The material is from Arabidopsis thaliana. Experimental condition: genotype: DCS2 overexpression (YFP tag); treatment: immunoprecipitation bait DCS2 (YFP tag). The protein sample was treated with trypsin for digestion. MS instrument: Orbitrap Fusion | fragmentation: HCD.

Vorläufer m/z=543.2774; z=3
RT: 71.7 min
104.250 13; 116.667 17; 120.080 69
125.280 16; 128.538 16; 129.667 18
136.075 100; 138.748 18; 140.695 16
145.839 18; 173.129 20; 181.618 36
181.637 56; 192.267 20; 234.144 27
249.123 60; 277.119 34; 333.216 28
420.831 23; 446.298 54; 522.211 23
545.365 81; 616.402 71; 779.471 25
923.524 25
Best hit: FEPTTEGSYAVIVSK
Assignment confidence: firm, 99%
Mods: none
Precursor error: -2.3 ppm
Intensity explained: 65%
Bond coverage: 8 of 14
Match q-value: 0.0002
Neutral mass: 1626.810 Da
Peptide ends: one end was not made by the enzyme
Order not fixed by the main ion series: F1-E2, P3-E6, G7-S8, S14-K15
Fragment assignments:
m/z 136.075: imm Y
m/z 545.365: y5
m/z 616.402: y6
m/z 120.080: imm F
m/z 249.123: a2
m/z 446.298: y4
m/z 277.119: b2
m/z 333.216: y3
m/z 234.144: y2
m/z 923.524: y9
m/z 779.471: y7